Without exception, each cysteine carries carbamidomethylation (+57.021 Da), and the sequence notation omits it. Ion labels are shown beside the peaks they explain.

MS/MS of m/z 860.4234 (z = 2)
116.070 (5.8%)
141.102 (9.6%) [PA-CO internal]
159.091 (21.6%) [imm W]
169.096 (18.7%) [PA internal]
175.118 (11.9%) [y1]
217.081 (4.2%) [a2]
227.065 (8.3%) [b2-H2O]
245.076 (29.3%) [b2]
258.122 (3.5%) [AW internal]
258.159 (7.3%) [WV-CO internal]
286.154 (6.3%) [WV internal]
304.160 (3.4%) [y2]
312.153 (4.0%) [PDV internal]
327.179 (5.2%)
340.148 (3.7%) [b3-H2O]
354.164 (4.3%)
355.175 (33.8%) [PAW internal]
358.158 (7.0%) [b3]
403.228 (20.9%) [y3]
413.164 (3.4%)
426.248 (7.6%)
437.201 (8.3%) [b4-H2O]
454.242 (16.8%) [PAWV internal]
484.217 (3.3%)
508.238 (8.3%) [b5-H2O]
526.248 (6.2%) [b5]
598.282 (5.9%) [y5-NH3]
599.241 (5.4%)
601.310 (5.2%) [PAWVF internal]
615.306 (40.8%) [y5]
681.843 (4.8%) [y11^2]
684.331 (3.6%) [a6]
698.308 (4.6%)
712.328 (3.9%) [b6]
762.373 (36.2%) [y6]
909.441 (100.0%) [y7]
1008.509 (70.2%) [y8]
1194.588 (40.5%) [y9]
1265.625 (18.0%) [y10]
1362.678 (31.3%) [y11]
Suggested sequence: EDLPAWVFFPDVER - near certain
Elemental formula: C82H114N18O23
Calculated mass: 1718.8304 Da
Error: +1.1 ppm
Matched intensity: 94%
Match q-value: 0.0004
Protein match: Extended synaptotagmin-2-A-like isoform X1 (LOC116301742, A0A6P8IIN0)
Location: 117-130

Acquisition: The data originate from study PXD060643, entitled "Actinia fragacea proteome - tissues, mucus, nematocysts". The material is from Actinia fragacea. Experimental condition: extract: SDT buffer protein extract, trypsin digest. Proteolytic enzyme: trypsin. Mass spectrometer used: Q Exactive HF.